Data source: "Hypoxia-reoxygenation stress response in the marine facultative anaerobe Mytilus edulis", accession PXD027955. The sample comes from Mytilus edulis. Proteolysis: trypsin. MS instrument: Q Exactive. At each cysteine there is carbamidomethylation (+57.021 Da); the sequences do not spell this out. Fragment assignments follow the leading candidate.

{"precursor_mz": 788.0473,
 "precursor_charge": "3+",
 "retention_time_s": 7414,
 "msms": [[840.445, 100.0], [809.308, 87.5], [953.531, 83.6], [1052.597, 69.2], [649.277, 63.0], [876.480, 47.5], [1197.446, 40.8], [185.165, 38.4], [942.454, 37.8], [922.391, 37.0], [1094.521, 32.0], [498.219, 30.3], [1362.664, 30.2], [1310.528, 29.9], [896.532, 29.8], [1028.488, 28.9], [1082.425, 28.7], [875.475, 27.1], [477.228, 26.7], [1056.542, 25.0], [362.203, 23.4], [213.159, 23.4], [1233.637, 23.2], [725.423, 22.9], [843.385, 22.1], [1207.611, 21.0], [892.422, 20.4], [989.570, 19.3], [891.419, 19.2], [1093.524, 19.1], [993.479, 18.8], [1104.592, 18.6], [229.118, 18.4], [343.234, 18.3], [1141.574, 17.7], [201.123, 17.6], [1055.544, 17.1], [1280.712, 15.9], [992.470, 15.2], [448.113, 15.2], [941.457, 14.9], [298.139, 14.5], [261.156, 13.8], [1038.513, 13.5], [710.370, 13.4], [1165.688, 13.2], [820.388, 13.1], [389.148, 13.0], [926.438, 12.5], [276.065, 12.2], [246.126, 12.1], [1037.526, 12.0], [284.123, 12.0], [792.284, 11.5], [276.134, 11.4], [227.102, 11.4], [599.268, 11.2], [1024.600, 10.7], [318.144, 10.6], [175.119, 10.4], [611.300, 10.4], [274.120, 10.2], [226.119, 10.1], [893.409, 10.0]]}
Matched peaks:
y2: 261.156
y3: 362.203
y4: 477.228
y6: 649.277
y7: 809.308
y8: 922.391
y9: 1082.425
y10: 1197.446
y11: 1310.528
b3: 343.234
b7: 725.423
b8: 840.445
b9: 953.531
b10: 1052.597
b11: 1165.688
b12: 1280.712
y7-NH3: 792.284
a10: 1024.600
internal IV-CO: 185.165
internal DI-CO: 201.123
internal IV: 213.159
internal PE: 227.102
internal DI: 229.118
internal CL-CO: 246.126
internal CL: 274.120
internal DC: 276.065
internal PEG: 284.123
internal LDC: 389.148
internal CGDD: 448.113
internal PEGVD: 498.219
internal PEGVDI: 611.300
Top hit: KLTPEGVDIVLDCLCGDDTNK
Match confidence: confident
PTMs: only the fixed ones; Elemental formula: C98H164N26O37S2; Intensity explained: 59%; Bonds covered: 13 of 20; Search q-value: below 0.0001; Protein match: Synaptic vesicle membrane protein VAT-1,Synaptic vesicle membrane protein VAT-1 homolog-like,Synaptic vesicle membrane protein VAT-1 homolog (MEDL_63081, A0A8S3VCN7); Position in protein: 156-176; Order not shown by the fragments: K1-T3, P4-V7, G16-D17, N20-K21